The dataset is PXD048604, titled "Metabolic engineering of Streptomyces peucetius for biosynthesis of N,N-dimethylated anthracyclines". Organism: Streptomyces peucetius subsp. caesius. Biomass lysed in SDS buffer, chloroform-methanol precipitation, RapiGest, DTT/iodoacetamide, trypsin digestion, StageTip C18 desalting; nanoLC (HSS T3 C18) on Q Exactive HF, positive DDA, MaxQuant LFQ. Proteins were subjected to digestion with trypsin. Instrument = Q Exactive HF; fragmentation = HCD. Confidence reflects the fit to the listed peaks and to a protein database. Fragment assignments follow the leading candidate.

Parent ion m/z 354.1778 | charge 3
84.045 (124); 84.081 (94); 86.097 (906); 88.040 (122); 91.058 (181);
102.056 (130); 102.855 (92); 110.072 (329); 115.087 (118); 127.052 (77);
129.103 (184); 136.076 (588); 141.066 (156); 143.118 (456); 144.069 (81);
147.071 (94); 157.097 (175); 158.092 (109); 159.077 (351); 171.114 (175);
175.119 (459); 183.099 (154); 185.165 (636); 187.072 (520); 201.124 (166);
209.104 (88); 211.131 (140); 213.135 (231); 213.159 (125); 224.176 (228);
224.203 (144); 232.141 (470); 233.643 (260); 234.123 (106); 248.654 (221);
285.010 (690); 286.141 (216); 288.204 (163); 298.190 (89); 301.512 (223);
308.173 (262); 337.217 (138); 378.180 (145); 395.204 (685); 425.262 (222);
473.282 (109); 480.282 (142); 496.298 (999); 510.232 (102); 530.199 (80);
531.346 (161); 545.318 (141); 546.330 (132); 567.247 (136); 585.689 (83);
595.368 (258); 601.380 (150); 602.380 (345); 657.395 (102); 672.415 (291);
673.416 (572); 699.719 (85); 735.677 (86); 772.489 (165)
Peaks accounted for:
* 175.12 = y1
* 232.14 = y2
* 510.23 = y4
* 567.25 = y5
* 171.11 = b1
* 308.17 = b2
* 395.20 = b3
* 158.09 = y1-NH3
* 378.18 = y3-NH3
* 143.12 = a1
* 86.10 = immonium L/I
* 88.04 = immonium D
* 110.07 = immonium H
* 136.08 = immonium Y
Proposed peptides:
1. [Carbamidomethyl]-LHSVGDYGR [75%]
2. LH[Carbamidomethyl]SVGDYGR [10%]